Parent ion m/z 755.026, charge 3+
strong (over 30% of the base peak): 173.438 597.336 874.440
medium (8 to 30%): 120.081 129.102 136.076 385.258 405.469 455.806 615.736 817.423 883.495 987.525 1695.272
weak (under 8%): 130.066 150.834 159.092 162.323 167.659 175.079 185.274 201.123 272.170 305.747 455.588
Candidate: KTPTNMC[Carbamidomethyl]WEQLGGYPDIPR [highly likely]
Modifications: carbamidomethylation on C7
Molecular formula: C99H151N27O30S2
Explained intensity: 45%
Bond coverage: 6 of 18
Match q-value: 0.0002
Source protein: Family with sequence similarity 186, member B (Fam186b, D3Z420)
Peak annotations: 874.44 y8, 597.34 y5, 817.42 y7, 385.26 y3, 987.53 y9, 136.08 imm(Y), 159.09 imm(W), 272.17 y2

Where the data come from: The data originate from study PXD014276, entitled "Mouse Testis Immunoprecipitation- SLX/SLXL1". The sample derives from Mus musculus. The sample: material: testis lysate; treatment: SLX/SLXL1 antibody immunoprecipitation. Protease used: trypsin. Fragmentation was carried out by HCD.